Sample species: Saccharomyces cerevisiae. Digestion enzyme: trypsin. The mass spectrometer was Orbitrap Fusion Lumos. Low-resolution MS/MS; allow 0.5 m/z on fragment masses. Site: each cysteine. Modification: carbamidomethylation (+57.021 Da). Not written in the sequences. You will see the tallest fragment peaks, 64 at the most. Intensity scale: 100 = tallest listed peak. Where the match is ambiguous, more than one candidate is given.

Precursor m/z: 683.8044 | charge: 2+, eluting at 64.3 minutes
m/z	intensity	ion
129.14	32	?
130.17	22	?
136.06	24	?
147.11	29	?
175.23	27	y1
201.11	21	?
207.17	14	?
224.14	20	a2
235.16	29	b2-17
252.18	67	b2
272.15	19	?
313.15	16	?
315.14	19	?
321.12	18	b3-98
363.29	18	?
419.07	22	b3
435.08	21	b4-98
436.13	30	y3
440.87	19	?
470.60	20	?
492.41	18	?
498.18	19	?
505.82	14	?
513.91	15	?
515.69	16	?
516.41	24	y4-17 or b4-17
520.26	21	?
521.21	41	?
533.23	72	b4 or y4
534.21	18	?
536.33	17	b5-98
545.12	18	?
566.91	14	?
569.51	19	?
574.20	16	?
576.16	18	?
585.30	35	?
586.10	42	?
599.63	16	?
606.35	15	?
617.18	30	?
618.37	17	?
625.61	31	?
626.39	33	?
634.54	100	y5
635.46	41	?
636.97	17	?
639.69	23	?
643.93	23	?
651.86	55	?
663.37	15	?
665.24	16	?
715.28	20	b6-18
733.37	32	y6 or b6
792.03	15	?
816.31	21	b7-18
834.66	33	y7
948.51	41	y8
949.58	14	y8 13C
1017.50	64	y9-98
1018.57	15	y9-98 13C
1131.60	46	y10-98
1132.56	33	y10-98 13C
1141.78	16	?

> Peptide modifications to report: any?
Yes. Reportable: phosphorylation on S3.

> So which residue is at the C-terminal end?
R = arginine.

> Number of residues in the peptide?
Residue count: 11.

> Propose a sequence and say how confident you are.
{"HNS[Phospho]NTVTPNFR": "high, 90%", "HNSNT[Phospho]VTPNFR": "very low, 5%"}
Localization is not certain.

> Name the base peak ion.
m/z 634.54 is labelled y5, which refers to the last 5 residues (TPNFR), charge 1+.

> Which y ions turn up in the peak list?
y1, y3, y5, y7 and y8.

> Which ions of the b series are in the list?
b2 and b3.